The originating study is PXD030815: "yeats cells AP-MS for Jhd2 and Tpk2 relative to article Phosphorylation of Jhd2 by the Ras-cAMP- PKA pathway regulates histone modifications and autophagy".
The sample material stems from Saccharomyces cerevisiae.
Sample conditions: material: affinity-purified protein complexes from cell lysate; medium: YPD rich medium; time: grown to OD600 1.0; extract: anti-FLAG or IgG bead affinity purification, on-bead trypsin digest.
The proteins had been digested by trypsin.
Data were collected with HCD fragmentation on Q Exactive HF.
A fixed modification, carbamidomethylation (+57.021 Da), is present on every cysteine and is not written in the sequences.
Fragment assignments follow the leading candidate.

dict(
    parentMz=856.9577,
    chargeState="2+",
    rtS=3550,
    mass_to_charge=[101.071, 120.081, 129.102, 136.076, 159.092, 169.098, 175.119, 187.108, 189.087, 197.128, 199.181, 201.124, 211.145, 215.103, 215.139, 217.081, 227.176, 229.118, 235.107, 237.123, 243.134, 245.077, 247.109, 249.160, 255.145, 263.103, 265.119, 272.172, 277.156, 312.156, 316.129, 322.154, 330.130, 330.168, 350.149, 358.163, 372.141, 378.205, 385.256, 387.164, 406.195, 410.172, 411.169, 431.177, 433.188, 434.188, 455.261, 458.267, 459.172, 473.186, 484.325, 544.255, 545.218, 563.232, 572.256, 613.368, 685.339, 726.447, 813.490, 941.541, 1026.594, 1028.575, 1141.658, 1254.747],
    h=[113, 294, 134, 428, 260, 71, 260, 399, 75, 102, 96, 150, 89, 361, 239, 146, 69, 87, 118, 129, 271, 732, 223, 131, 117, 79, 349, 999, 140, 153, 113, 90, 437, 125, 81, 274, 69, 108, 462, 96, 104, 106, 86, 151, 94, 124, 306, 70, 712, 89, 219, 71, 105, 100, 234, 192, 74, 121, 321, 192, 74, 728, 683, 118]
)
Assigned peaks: {"175.119": "y1 +R", "272.172": "y2 +P", "385.256": "y3 +I", "484.325": "y4 +V", "613.368": "y5 +E", "726.447": "y6 +L", "813.490": "y7 +S", "941.541": "y8 +Q", "1028.575": "y9 +S", "1141.658": "y10 +L", "1254.747": "y11 +I", "215.103": "b2 +DV", "330.130": "b3 +D", "459.172": "b4 +E", "572.256": "b5 +I", "685.339": "b6 +L", "255.145": "y2-NH3", "187.108": "a2", "431.177": "a4", "199.181": "internal IL-CO", "201.124": "internal LS", "211.145": "internal IP", "215.139": "internal EI-CO", "217.081": "internal DE-CO", "227.176": "internal IL", "229.118": "internal EV", "243.134": "internal EI", "245.077": "internal DE", "312.156": "internal SLE-H2O", "330.168": "internal SLE", "358.163": "internal DEI", "101.071": "Imm-Q"}
Top hit: DVDEILSQSLEVIPR [very high, 99%]
Elemental formula: C74H125N19O27
Calculated monoisotopic mass: 1711.8992 Da
Share of listed intensity explained: 68%
Cleavages seen: 13 of 14
From protein: Acetyl-CoA carboxylase (ACC1, Q00955)
Position in protein: 1185-1199
Organism: Saccharomyces cerevisiae
Measured neutral mass: 1711.901 Da
Residues the ladder does not order: D1-V2